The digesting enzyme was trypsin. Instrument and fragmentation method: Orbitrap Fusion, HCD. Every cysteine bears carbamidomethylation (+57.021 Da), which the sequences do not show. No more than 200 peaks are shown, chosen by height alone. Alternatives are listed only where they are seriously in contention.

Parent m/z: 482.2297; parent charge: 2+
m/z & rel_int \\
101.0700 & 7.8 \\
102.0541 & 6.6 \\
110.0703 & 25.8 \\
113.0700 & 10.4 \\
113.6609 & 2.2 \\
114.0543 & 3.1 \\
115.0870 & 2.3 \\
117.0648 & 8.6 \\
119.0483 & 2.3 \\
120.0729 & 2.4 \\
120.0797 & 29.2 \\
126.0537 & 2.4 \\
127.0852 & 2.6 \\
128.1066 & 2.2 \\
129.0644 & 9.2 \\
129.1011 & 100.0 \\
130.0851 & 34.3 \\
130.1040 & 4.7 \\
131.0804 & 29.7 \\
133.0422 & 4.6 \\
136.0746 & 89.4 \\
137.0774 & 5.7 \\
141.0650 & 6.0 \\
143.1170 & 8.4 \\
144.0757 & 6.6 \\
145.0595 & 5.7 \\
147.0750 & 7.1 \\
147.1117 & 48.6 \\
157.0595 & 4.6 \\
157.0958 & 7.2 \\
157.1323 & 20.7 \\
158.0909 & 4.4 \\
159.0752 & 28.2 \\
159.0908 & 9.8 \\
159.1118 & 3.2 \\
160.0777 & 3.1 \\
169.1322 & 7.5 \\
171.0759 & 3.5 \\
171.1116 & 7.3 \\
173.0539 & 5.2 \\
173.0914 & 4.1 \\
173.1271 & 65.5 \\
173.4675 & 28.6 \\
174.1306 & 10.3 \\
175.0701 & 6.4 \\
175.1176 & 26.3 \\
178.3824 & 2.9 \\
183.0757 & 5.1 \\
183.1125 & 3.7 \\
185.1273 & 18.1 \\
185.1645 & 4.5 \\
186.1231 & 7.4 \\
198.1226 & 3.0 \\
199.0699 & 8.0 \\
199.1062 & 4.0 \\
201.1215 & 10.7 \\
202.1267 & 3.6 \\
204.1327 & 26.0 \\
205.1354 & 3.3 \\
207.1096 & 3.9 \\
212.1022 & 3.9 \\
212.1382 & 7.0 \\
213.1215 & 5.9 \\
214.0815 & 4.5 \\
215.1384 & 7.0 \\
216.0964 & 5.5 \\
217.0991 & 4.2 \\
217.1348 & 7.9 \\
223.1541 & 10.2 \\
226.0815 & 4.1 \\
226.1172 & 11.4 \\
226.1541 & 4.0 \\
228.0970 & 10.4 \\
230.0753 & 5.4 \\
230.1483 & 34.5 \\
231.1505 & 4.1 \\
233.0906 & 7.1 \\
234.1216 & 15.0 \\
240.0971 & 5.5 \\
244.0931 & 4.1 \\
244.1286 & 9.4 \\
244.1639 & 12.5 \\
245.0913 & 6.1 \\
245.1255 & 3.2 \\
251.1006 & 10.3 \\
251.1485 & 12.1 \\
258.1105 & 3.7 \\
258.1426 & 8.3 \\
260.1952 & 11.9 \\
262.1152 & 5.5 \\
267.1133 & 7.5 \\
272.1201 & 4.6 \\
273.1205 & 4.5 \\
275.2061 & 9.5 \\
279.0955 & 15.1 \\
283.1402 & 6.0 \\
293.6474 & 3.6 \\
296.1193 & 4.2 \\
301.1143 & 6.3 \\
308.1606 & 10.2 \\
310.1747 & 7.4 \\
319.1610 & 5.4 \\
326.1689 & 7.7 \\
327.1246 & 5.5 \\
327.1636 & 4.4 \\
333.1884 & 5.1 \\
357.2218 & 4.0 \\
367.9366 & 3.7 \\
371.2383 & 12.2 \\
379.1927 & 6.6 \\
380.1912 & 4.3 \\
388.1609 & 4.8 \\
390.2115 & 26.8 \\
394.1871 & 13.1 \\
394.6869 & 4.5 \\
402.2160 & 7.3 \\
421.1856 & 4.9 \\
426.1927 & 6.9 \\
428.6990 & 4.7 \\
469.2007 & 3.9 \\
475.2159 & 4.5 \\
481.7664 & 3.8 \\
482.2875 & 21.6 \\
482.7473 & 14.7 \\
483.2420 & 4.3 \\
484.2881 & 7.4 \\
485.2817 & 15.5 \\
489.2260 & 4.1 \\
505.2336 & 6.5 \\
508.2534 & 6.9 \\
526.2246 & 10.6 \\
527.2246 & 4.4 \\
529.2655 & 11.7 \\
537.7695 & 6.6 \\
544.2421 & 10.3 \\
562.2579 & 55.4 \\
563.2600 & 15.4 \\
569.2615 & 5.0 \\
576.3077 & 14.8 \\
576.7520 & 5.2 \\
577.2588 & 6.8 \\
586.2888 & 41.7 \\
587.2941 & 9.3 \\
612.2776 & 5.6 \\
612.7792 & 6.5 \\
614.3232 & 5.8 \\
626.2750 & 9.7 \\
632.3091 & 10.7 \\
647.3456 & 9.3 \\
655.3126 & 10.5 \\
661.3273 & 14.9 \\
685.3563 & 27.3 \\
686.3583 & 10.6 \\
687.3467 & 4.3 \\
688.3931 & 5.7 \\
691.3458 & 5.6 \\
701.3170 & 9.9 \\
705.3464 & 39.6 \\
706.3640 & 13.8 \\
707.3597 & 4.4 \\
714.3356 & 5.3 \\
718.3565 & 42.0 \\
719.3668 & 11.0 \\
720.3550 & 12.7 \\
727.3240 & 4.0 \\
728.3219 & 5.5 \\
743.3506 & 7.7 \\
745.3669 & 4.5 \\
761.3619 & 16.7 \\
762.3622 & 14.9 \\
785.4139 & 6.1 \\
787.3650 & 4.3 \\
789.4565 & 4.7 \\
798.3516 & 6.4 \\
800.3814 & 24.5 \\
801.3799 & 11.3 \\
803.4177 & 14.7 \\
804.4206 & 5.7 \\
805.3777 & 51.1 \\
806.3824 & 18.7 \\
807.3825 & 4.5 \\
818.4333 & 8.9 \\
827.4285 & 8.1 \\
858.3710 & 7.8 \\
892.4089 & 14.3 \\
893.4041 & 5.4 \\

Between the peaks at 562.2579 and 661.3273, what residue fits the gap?
Here the gap is 99.0694, a match for valine (V) with its residue mass of 99.0684.

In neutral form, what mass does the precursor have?
M = (m/z − 1.00728) × 2 = 962.445 Da.

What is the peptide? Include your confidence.
ASSGVGDGWK
Confidence in the match: 99%

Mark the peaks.
129.10 y1-18, 562.26 y5, 805.38 y8, 147.11 y1, 130.09 y1-17, 131.08 a2, 159.08 b2, 390.21 y3, 806.38 y8 iso1, 563.26 y5 iso1, 661.33 y6, 892.41 y9, 394.19 y8-18^2, 226.12 internal-SGV-18, 228.10 b3-18, 544.24 y5-18, 701.32 y7-17, 159.09 W immonium, 244.13 internal-SGV, 505.23 y4, 141.07 b2-18, 230.08 internal-GDG, 333.19 y2, 130.10 y1-18 iso1, 272.12 internal-VGD, 394.69 y8-18^2 iso1, 807.38 y8 iso2, 787.37 y8-18, 160.08 b2 iso1

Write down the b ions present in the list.
b2.